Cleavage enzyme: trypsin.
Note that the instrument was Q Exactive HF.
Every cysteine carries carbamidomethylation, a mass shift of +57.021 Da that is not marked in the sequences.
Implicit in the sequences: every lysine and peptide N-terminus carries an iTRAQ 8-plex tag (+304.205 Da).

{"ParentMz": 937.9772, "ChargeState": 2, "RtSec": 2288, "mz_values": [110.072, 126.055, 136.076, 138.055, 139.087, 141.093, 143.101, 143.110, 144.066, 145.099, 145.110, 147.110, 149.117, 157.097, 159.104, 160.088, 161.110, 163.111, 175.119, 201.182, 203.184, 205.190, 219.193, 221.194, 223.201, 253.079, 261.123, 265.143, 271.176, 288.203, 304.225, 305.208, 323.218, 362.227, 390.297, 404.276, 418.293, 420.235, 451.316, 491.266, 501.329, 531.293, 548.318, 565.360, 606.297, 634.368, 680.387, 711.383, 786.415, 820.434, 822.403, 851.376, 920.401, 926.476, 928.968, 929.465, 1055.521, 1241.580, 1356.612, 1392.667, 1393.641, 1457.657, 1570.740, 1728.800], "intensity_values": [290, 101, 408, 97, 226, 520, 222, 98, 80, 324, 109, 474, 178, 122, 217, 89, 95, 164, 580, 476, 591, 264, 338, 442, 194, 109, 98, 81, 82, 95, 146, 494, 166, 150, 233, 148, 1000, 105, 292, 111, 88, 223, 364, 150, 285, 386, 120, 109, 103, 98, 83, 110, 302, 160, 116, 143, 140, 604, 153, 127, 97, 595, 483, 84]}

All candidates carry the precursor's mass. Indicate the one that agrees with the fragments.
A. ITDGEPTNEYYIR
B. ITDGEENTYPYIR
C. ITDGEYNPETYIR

Best fit: B
Ion matches (b and y): 9 for A, 12 for B and 9 for C.

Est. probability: 0.99
Peak identities:
* 175.119 = y1
* 288.203 = y2
* 548.318 = y4
* 711.383 = y5
* 926.476 = y7
* 1055.521 = y8
* 1241.580 = y10
* 1356.612 = y11
* 1457.657 = y12
* 418.293 = b1
* 634.368 = b3
* 820.434 = b5
* 271.176 = y2-NH3
* 531.293 = y4-NH3
* 501.329 = b2-H2O
* 1570.740 = b11-NH3
* 390.297 = a1
* 928.968 = p-H2O++
* 929.465 = p-NH3++
* 261.123 = internal-YP
* 136.076 = immonium Y